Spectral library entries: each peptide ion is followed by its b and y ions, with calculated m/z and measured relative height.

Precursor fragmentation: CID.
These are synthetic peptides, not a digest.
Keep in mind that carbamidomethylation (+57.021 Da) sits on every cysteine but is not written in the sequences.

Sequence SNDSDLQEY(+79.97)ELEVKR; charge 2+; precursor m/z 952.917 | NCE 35
303.214 10 y2
317.109 3 b3
402.282 19 y3
404.141 3 b4
508.744 1 y7^2
519.168 10 b5
531.325 21 y4
573.266 2 y8^2
632.252 9 b6
637.295 4 y9^2
644.409 16 y5
693.837 34 y10^2
751.350 21 y11^2
760.311 6 b7
773.452 20 y6
794.866 100 y12^2
852.380 51 y13^2
865.861 4 b14^2
889.353 29 b8
909.401 34 y14^2
1016.481 35 y7
1132.383 5 b9
1145.524 33 y8
1261.426 3 b10
1273.582 4 y9
1374.510 5 b11
1386.667 23 y10
1501.693 4 y11
1503.552 10 b12
1588.725 2 y12
1602.621 11 b13
1730.716 2 b14

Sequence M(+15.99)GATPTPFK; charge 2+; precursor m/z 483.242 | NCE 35
147.113 3 y1
205.064 40 b2
276.101 35 b3
294.181 3 y2
295.171 5 y5^2
345.695 3 y6^2
377.149 30 b4
391.234 39 y3
474.202 100 b5
492.282 4 y4
575.249 14 b6
589.334 88 y5
672.302 4 b7
690.382 92 y6
761.419 16 y7
818.441 13 y8
819.371 10 b8

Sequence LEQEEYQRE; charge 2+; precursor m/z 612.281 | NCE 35
243.134 29 b2
304.162 55 y2
371.193 20 b3
432.220 49 y3
491.217 95 y7^2
500.235 21 b4
538.754 100 b8^2
555.739 9 y8^2
595.283 79 y4
629.278 22 b5
724.326 69 y5
792.341 22 b6
853.369 75 y6
920.400 27 b7
981.427 76 y7
1076.501 8 b8
1110.470 5 y8

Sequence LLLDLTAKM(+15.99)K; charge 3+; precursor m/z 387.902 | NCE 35
227.175 10 b2
354.210 4 y6^2
411.723 3 y7^2
468.265 100 y8^2
524.807 16 y9^2

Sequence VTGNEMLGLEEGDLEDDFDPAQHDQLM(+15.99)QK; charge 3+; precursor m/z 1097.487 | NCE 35
422.207 2 y3
501.230 7 b5
606.296 17 y10^2
632.271 2 b6
663.349 5 y5
737.343 5 y12^2
745.355 5 b7
778.376 2 y6
802.376 2 b8
852.370 7 y14^2
915.460 7 b9
916.891 7 y15^2
973.433 11 y16^2
1043.494 3 y8
1044.503 6 b10
1059.458 23 y18^2
1173.546 3 b11
1211.584 17 y10
1230.567 2 b12
1245.042 18 y21^2
1273.553 100 y22^2
1314.556 2 b24^2
1326.611 1 y11
1330.095 37 y23^2
1345.594 2 b13
1395.615 24 y24^2
1458.678 1 b14
1460.137 2 y25^2
1473.679 2 y12
1572.674 1 b28^2
1588.706 3 y13
1703.733 2 y14

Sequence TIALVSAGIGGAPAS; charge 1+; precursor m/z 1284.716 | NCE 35
629.325 7 y8
700.362 4 y9
713.419 4 b8
787.394 12 y10
826.503 16 b9
883.525 7 b10
886.463 3 y11
940.546 18 b11
999.547 3 y12
1011.583 100 b12
1070.584 3 y13
1108.636 1 b13
1179.673 22 b14

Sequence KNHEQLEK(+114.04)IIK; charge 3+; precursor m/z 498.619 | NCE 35
147.113 9 y1
187.144 10 y3^2
243.145 21 b2
255.127 6 b4^2
260.197 21 y2
308.213 4 y4^2
319.156 26 b5^2
372.734 15 y5^2
373.281 28 y3
375.698 56 b6^2
380.204 20 b3
429.276 24 y6^2
440.220 30 b7^2
493.306 8 y7^2
509.247 17 b4
557.827 19 y8^2
561.289 43 b8^2
615.419 73 y4
617.831 47 b9^2
626.356 54 y9^2
637.305 41 b5
674.373 100 b10^2
683.378 34 y10^2
744.461 49 y5
750.389 32 b6
857.545 20 y6
879.432 6 b7
985.604 1 y7
1114.647 2 y8
1234.654 1 b9

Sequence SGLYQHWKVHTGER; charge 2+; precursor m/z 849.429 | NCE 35
258.145 3 b3
304.162 1 y2
361.183 7 y3
421.208 5 b4
462.231 22 y4
506.770 2 y8^2
549.267 6 b5
550.288 2 b9^2
575.299 15 y9^2
599.290 90 y5
639.329 7 y10^2
669.341 9 b11^2
686.326 39 b6
698.358 72 y6
720.860 33 y11^2
762.373 5 b13^2
777.402 8 y12^2
805.913 13 y13^2
826.453 84 y7
872.405 48 b7
1000.500 26 b8
1012.532 100 y8
1099.568 25 b9
1149.591 77 y9
1236.627 17 b10
1277.650 10 y10
1337.675 6 b11
1394.696 2 b12
1440.713 3 y11
1523.739 13 b13

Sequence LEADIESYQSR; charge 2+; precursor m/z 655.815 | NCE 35
243.134 23 b2
262.151 7 y2
314.171 8 b3
385.177 3 y6^2
390.210 21 y3
429.198 22 b4
441.719 5 y7^2
499.233 3 y8^2
534.751 10 y9^2
542.282 34 b5
553.273 23 y4
599.273 18 y10^2
640.305 59 y5
671.325 21 b6
758.357 10 b7
769.348 100 y6
882.432 29 y7
921.420 9 b8
997.458 25 y8
1049.479 7 b9
1068.496 61 y9
1136.511 3 b10
1197.538 2 y10